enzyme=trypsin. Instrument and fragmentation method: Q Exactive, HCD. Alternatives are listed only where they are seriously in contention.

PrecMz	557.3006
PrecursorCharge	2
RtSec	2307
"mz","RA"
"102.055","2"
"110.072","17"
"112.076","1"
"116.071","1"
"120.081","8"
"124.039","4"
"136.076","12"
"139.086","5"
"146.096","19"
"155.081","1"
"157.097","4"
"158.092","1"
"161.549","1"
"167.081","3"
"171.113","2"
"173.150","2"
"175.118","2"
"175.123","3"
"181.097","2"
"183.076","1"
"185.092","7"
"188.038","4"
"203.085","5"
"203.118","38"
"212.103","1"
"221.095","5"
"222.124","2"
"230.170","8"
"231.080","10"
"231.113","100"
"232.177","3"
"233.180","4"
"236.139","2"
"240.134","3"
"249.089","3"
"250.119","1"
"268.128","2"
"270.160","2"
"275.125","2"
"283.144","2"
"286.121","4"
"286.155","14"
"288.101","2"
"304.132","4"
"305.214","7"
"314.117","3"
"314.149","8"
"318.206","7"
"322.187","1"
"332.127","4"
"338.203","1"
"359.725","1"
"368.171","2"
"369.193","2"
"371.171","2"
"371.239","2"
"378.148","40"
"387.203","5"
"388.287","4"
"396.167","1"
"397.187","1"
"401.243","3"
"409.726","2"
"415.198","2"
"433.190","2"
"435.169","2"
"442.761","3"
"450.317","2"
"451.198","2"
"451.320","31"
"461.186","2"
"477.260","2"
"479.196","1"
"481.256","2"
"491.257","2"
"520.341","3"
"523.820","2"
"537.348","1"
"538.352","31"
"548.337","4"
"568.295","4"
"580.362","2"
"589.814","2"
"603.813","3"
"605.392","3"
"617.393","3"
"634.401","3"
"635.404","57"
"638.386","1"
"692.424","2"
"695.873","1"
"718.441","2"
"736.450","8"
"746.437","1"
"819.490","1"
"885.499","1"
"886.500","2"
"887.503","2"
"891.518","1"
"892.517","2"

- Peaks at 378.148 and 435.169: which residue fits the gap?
  Delta = 57.021; match: glycine (G) (residue mass 57.021).

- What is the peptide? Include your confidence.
  [Acetyl]-MGFGDLK[TMTpro] - probable

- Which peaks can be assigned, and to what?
  451.320	y1
736.450	y4
231.080	b2
378.148	b3
435.169	b4
718.441	y4-H2O
359.725	y4-H2O²⁺
203.085	a2
120.081	immonium F
305.214	cleaved tag

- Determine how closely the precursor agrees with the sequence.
  Calculated m/z 557.3003 implies an error of +0.5 ppm.

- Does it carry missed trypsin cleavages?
  None.

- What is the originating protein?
  Elongation factor 1-beta (EEF1B2, P24534), residues 1 to 7.